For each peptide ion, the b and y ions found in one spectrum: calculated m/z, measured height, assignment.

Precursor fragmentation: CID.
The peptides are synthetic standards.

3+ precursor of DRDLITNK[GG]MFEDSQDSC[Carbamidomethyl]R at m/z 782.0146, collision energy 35
```
250.627 = 1 [b4++]
272.135 = 3 [b2]
335.150 = 4 [y2]
357.693 = 3 [b6++]
387.162 = 9 [b3]
422.182 = 29 [y3]
498.688 = 11 [y8++]
500.246 = 19 [b4]
535.783 = 16 [b8++]
537.209 = 23 [y4]
572.222 = 8 [y9++]
601.303 = 10 [b9++]
613.330 = 100 [b5]
637.742 = 4 [y10++]
665.267 = 20 [y5]
674.838 = 17 [b10++]
714.378 = 27 [b6]
739.359 = 22 [b11++]
752.299 = 55 [y6]
758.811 = 19 [y11++]
796.872 = 11 [b12++]
815.833 = 4 [y12++]
828.421 = 30 [b7]
840.388 = 6 [b13++]
866.357 = 24 [y13++]
867.326 = 74 [y7]
904.418 = 9 [b14++]
922.899 = 2 [y14++]
961.931 = 27 [b15++]
979.441 = 8 [y15++]
996.369 = 58 [y8]
1005.447 = 5 [b16++]
1036.954 = 3 [y16++]
1070.559 = 11 [b8]
1085.462 = 4 [b17++]
1143.437 = 66 [y9]
1201.599 = 10 [b9]
1274.478 = 21 [y10]
1348.668 = 1 [b10]
```

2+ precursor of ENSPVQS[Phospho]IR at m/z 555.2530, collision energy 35
```
175.119 = 24 [y1]
244.093 = 10 [b2]
288.203 = 13 [y2]
331.125 = 8 [b3]
341.668 = 12 [y5++]
390.194 = 100 [y6++]
428.178 = 2 [b4]
433.710 = 43 [y7++]
455.201 = 84 [y3]
490.732 = 4 [y8++]
527.246 = 50 [b5]
583.260 = 37 [y4]
655.305 = 5 [b6]
682.328 = 7 [y5]
779.381 = 58 [y6]
822.303 = 1 [b7]
866.413 = 22 [y7]
935.387 = 2 [b8]
980.456 = 1 [y8]
```

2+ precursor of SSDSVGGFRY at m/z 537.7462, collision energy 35
```
175.071 = 2 [b2]
182.081 = 5 [y1]
290.098 = 5 [b3]
338.182 = 8 [y2]
377.130 = 7 [b4]
447.209 = 15 [b9++]
450.714 = 2 [y8++]
476.199 = 29 [b5]
485.251 = 5 [y3]
542.272 = 4 [y4]
590.242 = 1 [b7]
599.294 = 100 [y5]
698.362 = 12 [y6]
737.310 = 3 [b8]
785.394 = 7 [y7]
893.411 = 13 [b9]
900.421 = 7 [y8]
```

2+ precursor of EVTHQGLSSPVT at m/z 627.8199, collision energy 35
```
316.187 = 33 [y3]
403.219 = 16 [y4]
467.225 = 3 [b4]
470.230 = 1 [b9++]
490.251 = 9 [y5]
513.764 = 5 [y10++]
518.757 = 21 [b10++]
568.291 = 100 [b11++]
595.283 = 4 [b5]
603.335 = 3 [y6]
652.305 = 2 [b6]
660.356 = 3 [y7]
765.389 = 24 [b7]
788.415 = 2 [y8]
852.421 = 21 [b8]
925.474 = 2 [y9]
939.453 = 43 [b9]
1026.521 = 4 [y10]
1036.506 = 1 [b10]
1135.574 = 4 [b11]
```

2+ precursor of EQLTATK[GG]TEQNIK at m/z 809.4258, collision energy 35
```
258.108 = 7 [b2]
260.197 = 5 [y2]
371.193 = 11 [b3]
374.240 = 18 [y3]
472.240 = 8 [b4]
502.298 = 22 [y4]
538.291 = 8 [y8++]
543.277 = 8 [b5]
558.780 = 1 [b9++]
573.809 = 15 [y9++]
624.333 = 19 [y10++]
631.341 = 34 [y5]
644.325 = 9 [b6]
679.831 = 1 [b11++]
680.875 = 86 [y11++]
732.389 = 93 [y6]
736.373 = 20 [b12++]
744.904 = 12 [y12++]
886.463 = 13 [b7]
974.527 = 46 [y7]
987.511 = 7 [b8]
1075.574 = 100 [y8]
1116.553 = 12 [b9]
1146.611 = 71 [y9]
1244.612 = 9 [b10]
1247.659 = 43 [y10]
1358.655 = 3 [b11]
1360.743 = 15 [y11]
1471.739 = 13 [b12]
```

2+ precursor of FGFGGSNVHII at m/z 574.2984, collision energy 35
```
205.097 = 6 [b2]
245.186 = 7 [y2]
341.698 = 2 [y6++]
352.166 = 9 [b3]
382.245 = 12 [y3]
398.719 = 2 [y8++]
409.187 = 8 [b4]
452.209 = 29 [b9++]
466.208 = 6 [b5]
472.253 = 55 [y9++]
481.313 = 6 [y4]
500.764 = 10 [y10++]
508.751 = 100 [b10++]
553.241 = 31 [b6]
595.356 = 7 [y5]
667.283 = 2 [b7]
682.388 = 13 [y6]
739.410 = 23 [y7]
766.352 = 5 [b8]
796.431 = 52 [y8]
903.411 = 21 [b9]
943.500 = 10 [y9]
1000.521 = 6 [y10]
1016.495 = 9 [b10]
```

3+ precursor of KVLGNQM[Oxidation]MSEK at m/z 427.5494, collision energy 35
```
147.113 = 11 [y1]
228.171 = 16 [b2]
247.618 = 7 [y4++]
256.663 = 7 [b5++]
276.155 = 11 [y2]
321.135 = 45 [y5++]
341.255 = 41 [b3]
363.187 = 55 [y3]
385.165 = 43 [y6++]
394.210 = 64 [b7++]
398.276 = 14 [b4]
442.186 = 7 [y7++]
459.730 = 7 [b8++]
470.697 = 68 [y8++]
494.228 = 100 [y4]
503.246 = 11 [b9++]
512.319 = 25 [b5]
527.239 = 48 [y9++]
567.768 = 32 [b10++]
576.773 = 9 [y10++]
640.378 = 14 [b6]
641.263 = 48 [y5]
769.322 = 2 [y6]
787.413 = 5 [b7]
```